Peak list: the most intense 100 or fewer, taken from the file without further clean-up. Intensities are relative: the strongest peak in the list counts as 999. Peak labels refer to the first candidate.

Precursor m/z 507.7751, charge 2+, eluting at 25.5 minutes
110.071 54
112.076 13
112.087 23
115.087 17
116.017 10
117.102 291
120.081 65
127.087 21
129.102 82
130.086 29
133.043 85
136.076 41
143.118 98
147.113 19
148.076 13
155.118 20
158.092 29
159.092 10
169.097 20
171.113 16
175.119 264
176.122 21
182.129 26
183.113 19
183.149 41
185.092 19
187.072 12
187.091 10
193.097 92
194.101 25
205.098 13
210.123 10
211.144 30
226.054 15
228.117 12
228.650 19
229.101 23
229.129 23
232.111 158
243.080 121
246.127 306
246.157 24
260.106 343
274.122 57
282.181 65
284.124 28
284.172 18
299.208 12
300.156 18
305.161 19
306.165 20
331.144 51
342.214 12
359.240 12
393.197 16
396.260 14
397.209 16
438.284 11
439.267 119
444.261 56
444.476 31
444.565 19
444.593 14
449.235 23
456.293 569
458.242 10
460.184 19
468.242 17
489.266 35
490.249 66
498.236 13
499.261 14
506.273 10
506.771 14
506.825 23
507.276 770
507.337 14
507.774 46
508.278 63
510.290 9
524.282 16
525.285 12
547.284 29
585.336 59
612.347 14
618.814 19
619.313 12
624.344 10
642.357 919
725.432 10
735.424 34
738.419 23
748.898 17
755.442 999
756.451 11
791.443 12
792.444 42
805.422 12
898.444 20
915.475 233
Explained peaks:
- 175.119: y1
- 246.157: y2
- 359.240: y3
- 456.293: y4
- 228.650: y4^2
- 585.336: y5
- 642.357: y6
- 755.442: y7
- 915.475: y8
- 458.242: y8^2
- 260.106: b2
- 158.092: y1-17
- 229.129: y2-17
- 342.214: y3-17
- 438.284: y4-18
- 439.267: y4-17
- 624.344: y6-18
- 738.419: y7-17
- 898.444: y8-17
- 449.235: y8-18^2
- 232.111: a2
- 499.261: prec-17^2
- 507.774: prec^2
- 143.118: internal LG-28
- 171.113: internal LG
- 183.149: internal PL-28
- 187.072: internal GE
- 211.144: internal PL
- 246.127: internal C[+57.0215]L-28
- 274.122: internal C[+57.0215]L
- 282.181: internal PLA
- 284.124: internal GEP
- 300.156: internal LGE
- 331.144: internal C[+57.0215]LG
- 397.209: internal LGEP
- 460.184: internal C[+57.0215]LGE
- 112.087: immonium R-17
- 133.043: immonium C(cam)
- 176.122: y1 M+1
- 756.451: y7 M+1
Best hit: VC[+57.0215]LGEPLAR
Assignment confidence: secure, 99%
Modified residues: carbamidomethylation on C2 | Elemental formula: C43H75N13O13S | Error: +2.8 ppm | Protein match: Steroid 21-hydroxylase (CYP21A2, P08686) | Order not fixed by the main ion series: none

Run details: The sample comes from Homo sapiens. Recorded for this sample: clinical group: histologically normal; time: adult; material: adrenal gland; extract: SDS-PAGE gel protein fractionation; method: gel fractionation, LTQ Orbitrap Velos; fraction: 07. The proteins had been digested by trypsin. These are HCD spectra.